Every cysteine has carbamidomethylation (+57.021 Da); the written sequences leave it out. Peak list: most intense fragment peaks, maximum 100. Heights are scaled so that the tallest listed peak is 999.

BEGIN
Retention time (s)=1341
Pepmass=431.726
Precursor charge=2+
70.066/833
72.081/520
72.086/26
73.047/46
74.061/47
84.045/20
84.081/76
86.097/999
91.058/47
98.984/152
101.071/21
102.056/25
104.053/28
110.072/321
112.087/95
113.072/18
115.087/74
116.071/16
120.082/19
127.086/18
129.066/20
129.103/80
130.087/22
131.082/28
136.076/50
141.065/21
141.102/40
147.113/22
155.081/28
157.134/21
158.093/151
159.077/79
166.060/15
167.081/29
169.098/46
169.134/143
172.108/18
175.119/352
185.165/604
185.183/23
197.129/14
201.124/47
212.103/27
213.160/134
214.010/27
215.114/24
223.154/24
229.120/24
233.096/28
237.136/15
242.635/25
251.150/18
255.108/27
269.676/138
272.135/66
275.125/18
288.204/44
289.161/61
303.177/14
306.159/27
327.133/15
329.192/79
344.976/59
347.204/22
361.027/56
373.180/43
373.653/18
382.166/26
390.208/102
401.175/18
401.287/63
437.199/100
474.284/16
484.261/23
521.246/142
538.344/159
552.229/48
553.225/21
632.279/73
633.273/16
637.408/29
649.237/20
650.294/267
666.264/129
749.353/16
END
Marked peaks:
m/z 175.119: y1 +R
m/z 289.161: y3 +GG
m/z 390.208: y4 +T
m/z 521.246: y5 +M
m/z 650.294: y6 +E
m/z 749.353: y7 +V
m/z 213.160: b2 +LV
m/z 158.093: y1-NH3
m/z 215.114: y2-NH3
m/z 272.135: y3-NH3
m/z 373.180: y4-NH3
m/z 632.279: y6-H2O
m/z 633.273: y6-NH3
m/z 185.165: a2
m/z 131.082: int TG-CO
m/z 141.065: int TG-H2O
m/z 159.077: int TG
m/z 201.124: int VE-CO
m/z 229.120: int VE
m/z 233.096: int MT
m/z 72.081: immonium V
m/z 74.061: immonium T
m/z 84.045: immonium E-H2O
m/z 86.097: immonium L/I
m/z 102.056: immonium E
m/z 104.053: immonium M
m/z 112.087: immonium R-NH3
Candidate sequences:
  LVEMTGGR | 0.50
  IVEMTGGR | 0.50

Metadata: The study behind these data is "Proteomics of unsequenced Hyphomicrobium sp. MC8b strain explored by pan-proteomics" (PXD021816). The biological source of the sample is Hyphomicrobium sp. MC8b. Experimental condition: strain: MC8b; material: cells; medium: mineral minimal medium; time: exponential phase; genome: PRJEB40967. The protease here was trypsin. Measurements were performed with Q Exactive HF as the instrument.